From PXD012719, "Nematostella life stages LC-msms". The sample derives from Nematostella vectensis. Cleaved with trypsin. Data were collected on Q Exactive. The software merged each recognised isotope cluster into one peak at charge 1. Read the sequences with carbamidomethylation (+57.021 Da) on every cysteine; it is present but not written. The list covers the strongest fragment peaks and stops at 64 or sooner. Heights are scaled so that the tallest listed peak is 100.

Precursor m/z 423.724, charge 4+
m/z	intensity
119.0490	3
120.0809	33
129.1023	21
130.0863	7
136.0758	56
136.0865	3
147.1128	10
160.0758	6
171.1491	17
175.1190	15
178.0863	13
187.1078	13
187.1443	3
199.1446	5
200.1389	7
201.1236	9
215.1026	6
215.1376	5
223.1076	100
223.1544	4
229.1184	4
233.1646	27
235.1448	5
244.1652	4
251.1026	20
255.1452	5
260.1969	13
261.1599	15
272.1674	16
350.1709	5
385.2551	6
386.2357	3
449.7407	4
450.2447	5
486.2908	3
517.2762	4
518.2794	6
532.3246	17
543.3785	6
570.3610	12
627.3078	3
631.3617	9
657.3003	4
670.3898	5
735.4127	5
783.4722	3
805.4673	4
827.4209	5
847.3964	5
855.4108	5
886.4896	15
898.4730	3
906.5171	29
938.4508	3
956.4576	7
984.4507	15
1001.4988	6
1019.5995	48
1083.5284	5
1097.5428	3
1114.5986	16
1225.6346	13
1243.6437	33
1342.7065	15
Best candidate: SYVVELDDRFAHLK (very strong)
Formula: C77H118N20O23
Calculated mass: 1690.8679 Da
Bond coverage: 8 of 13
Protein's organism: Nematostella vectensis
Termini: one end was not made by the enzyme
Fragment matches: {"120.0809": "immonium F", "129.1023": "y1-18", "130.0863": "y1-17", "136.0758": "immonium Y", "147.1128": "y1", "171.1491": "int. VV-28", "199.1446": "int. VV", "201.1236": "int. VE-28", "223.1076": "a2", "229.1184": "int. VE", "251.1026": "b2", "260.1969": "y2", "350.1709": "b3", "386.2357": "y6(2+)", "886.4896": "y7", "1114.5986": "y9", "1225.6346": "y10-18", "1243.6437": "y10", "1342.7065": "y11"}